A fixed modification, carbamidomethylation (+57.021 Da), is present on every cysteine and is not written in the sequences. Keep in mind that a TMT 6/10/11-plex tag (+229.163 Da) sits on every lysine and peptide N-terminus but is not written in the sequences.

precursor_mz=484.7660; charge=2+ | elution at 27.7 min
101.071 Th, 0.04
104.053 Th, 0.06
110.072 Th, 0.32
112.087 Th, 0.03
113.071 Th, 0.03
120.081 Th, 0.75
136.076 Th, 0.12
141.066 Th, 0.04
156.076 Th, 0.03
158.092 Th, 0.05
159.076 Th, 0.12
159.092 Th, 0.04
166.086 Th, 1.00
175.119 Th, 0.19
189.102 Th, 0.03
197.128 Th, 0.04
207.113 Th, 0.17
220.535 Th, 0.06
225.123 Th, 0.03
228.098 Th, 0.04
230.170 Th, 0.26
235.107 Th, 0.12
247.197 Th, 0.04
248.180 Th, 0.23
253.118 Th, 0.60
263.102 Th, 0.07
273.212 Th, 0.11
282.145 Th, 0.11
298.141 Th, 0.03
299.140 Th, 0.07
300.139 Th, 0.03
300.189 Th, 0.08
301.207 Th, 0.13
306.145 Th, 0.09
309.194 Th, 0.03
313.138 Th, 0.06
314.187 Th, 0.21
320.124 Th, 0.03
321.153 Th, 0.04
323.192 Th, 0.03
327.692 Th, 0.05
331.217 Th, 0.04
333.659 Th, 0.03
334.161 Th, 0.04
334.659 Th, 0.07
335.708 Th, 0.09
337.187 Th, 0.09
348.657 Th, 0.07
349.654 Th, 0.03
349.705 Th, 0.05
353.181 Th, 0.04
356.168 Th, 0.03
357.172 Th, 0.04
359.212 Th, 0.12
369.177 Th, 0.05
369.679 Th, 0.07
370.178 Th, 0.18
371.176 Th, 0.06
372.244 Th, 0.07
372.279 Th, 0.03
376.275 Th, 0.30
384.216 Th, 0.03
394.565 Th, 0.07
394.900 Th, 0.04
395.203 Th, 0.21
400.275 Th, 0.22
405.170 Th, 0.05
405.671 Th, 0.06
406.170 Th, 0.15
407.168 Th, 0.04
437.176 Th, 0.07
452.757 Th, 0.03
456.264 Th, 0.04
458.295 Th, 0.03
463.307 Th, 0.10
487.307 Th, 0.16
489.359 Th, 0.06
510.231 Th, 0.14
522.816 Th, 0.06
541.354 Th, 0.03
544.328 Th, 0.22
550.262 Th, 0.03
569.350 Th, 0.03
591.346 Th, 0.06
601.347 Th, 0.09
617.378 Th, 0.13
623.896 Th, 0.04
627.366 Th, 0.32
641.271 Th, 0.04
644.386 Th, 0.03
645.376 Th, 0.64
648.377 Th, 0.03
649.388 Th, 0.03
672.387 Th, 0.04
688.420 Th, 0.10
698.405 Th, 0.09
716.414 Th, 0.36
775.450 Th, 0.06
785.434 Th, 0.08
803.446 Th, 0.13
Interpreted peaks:
166.09,y1
120.08,imm(F)
645.38,b5
253.12,y2
716.41,b6
627.37,b5-H2O
230.17,intact tag
400.28,b2
544.33,b4
487.31,b3
301.21,b1
803.45,b7
617.38,a5
235.11,y2-H2O
159.08,internal GT
273.21,a1
688.42,a6
698.41,b6-H2O
306.15,y3-H2O
785.43,b7-H2O
775.45,a7
141.07,internal GT-H2O
372.28,a2
Best match: AVSGTASF
Estimated confidence: very high
Modifications: only the fixed ones
Calculated mass: 967.5178 Da
Precursor error: -0.3 ppm
Intensity explained: 51%
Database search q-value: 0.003
Measured neutral mass: 967.517 Da
Cleavage: one end was not made by the enzyme

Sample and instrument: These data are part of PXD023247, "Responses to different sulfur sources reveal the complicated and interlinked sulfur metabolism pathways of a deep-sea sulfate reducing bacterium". Taxon: Oceanidesulfovibrio marinus. Sample conditions: run type: fraction series; strain: CS1; material: cells. The proteins were cleaved with trypsin. Spectra were acquired by HCD fragmentation; the instrument was Q Exactive Plus.